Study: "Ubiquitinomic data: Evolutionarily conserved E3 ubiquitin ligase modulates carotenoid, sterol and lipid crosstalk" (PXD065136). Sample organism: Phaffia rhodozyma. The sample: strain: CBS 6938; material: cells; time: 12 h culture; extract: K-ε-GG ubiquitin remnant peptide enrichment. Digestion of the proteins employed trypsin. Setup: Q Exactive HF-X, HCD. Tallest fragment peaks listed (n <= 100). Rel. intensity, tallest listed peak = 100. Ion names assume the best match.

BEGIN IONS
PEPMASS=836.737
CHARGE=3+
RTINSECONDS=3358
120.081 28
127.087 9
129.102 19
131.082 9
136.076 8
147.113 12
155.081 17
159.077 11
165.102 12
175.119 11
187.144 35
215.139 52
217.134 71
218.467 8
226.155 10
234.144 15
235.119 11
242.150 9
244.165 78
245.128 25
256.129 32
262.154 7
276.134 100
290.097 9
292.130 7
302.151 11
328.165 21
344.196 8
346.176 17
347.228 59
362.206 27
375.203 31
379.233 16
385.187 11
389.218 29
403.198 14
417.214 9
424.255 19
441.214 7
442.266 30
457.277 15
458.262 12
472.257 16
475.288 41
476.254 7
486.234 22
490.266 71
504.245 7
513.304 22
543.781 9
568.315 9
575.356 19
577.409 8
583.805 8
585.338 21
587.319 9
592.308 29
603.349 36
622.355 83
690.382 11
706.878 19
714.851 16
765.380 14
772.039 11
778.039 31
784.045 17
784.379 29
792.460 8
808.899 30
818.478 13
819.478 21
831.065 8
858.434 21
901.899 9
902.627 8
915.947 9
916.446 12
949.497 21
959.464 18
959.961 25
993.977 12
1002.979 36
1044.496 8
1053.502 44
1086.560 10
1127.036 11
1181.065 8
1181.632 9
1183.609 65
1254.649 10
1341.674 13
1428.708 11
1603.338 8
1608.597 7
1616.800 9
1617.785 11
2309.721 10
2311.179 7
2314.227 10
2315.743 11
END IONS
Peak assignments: y1 +K = 147.113, y2 +P = 244.165, y4 +PT = 442.266, y5 +A = 513.304, y9 = 949.497, y10 +H = 1086.560, y10^2+ = 543.781, y11 +P = 1183.609, y11^2+ = 592.308, y12 +A = 1254.649, y13 +S = 1341.674, y14 +S = 1428.708, y15^2+ +T = 765.380, y16 +S = 1616.800, y16^2+ = 808.899, y17^2+ +V = 858.434, y18^2+ +D = 915.947, y19^2+ +S = 959.464, y20^2+ +S = 1002.979, y21^2+ +T = 1053.502, y22^2+ +F = 1127.036, y23^3+ +P = 784.045, b2 +TG = 159.077, b3 +P = 256.129, b4 +F = 403.198, b5 +T = 504.245, y1-H2O = 129.102, y2-H2O = 226.155, y4-H2O = 424.255, y20-H2O^2+ = 993.977, y21-H2O^2+ = 1044.496, b4-H2O = 385.187, b5-H2O = 486.234, a2 = 131.082, a4 = 375.203, a5 = 476.254, prec-NH3^3+ = 831.065, int. SSD = 290.097, int. GPF = 302.151, int. PFT-H2O = 328.165, int. PFT = 346.176, imm(F) = 120.081, imm(Y) = 136.076, y23^3+ isotope = 784.379, y18^2+ isotope = 916.446, y19^2+ isotope = 959.961
Candidate sequences:
1) TGPFTSSDVSTSSAPHSSYVAPTPK: 0.99
Modifications: none
Molecular formula: C109H166N28O40
Monoisotopic mass: 2507.1816 Da
Cleavages seen: 19 of 24
Protein match: Mitochondrial ribosomal protein MRP17 (A0A0F7SJV9)
Location: 130-154
Organism: Phaffia rhodozyma
Order not fixed by the main ion series: T1-G2, S17-V20, P22-T23